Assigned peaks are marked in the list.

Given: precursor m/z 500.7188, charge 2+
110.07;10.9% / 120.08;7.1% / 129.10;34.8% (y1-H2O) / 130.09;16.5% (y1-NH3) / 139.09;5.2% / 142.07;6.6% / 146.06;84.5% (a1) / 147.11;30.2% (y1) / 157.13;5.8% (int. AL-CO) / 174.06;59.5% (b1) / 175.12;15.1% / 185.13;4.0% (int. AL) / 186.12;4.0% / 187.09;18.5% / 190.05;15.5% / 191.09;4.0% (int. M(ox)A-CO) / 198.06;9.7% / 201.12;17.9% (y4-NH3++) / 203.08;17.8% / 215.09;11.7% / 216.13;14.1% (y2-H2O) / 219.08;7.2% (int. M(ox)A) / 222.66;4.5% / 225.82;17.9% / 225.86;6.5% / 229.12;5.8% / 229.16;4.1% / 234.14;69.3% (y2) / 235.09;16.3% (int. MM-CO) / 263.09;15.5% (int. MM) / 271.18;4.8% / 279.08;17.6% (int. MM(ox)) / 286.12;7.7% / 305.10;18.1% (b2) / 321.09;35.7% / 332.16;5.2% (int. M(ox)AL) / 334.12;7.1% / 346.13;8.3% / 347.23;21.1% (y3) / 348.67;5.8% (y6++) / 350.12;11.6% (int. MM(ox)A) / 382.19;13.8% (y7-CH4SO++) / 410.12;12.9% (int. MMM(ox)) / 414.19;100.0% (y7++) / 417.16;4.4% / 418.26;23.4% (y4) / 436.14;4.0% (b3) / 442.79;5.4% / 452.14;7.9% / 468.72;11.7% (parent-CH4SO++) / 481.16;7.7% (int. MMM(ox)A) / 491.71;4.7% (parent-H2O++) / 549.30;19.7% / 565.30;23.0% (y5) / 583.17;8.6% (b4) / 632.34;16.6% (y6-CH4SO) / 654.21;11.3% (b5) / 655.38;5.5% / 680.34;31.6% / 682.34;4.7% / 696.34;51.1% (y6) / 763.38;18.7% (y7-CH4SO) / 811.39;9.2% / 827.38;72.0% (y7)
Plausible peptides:
  (ac)-MMMM(ox)ALSK - 0.35
  (ac)-MMM(ox)MALSK - 0.30
  (ac)-MM(ox)MMALSK - 0.20
  (ac)-M(ox)MMMALSK - 0.15
Protein: SWI/SNF-related matrix-associated actin-dependent regulator of chromatin subfamily B member 1 (SMARCB1, Q12824)

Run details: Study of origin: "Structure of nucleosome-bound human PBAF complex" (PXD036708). The material is from Homo sapiens. Conditions of this sample: strain: Expi293F; material: purified recombinant PBAF complex bound to acetylated nucleosome; treatment: DSS cross-linking with ADP-BeF3. The protease used was trypsin. The measurements used Q Exactive as the mass spectrometer and HCD for fragmentation.